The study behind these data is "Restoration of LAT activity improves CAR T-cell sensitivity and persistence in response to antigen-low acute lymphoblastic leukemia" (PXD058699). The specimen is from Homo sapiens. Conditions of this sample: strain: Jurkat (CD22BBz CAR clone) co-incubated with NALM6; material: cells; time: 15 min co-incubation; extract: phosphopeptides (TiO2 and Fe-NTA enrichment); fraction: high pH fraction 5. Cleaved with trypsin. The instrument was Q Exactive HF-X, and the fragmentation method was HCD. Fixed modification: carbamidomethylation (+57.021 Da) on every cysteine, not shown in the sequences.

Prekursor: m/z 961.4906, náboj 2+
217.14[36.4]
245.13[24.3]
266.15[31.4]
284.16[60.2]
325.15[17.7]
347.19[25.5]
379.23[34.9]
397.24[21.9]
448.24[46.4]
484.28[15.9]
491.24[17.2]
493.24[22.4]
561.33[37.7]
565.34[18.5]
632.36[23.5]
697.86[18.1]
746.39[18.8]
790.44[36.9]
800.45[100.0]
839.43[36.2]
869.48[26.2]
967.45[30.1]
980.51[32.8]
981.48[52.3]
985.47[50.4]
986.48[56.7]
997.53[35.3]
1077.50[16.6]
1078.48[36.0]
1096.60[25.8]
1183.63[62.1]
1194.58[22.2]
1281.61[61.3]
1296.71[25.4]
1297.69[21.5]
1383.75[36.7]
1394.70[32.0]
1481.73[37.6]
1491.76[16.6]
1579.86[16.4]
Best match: LMPVSLSVQS[Phospho]PAALTAEK
Est. probability: 0.99
PTMs: phosphorylation on S10
Formula: C81H141N20O29PS
Calculated monoisotopic mass: 1920.9632 Da
Mass error: +1.8 ppm
Intensity explained: 72%
Source protein: Protein HIRA (HIRA, P54198)
Peak labels:
y8 800.45
y12-H3PO4 1183.63
y12 1281.61
internal-PVS 284.16
y4 448.24
y5 561.33
y14 1481.73
y16-H3PO4++ 790.44
y14-H3PO4 1383.75
a2 217.14
y16++ 839.43
y10-NH3 1078.48
y10-H3PO4 997.53
y13 1394.70
internal-PVS-H2O 266.15
y9 967.45
y9-H3PO4 869.48
y11-H3PO4 1096.60
y3 347.19
y13-H3PO4 1296.71
b2 245.13
y6 632.36
y11 1194.58
internal-PVSL 397.24
y10-H2O 1077.50
y16-H3PO4 1579.86
internal-PVSLS 484.28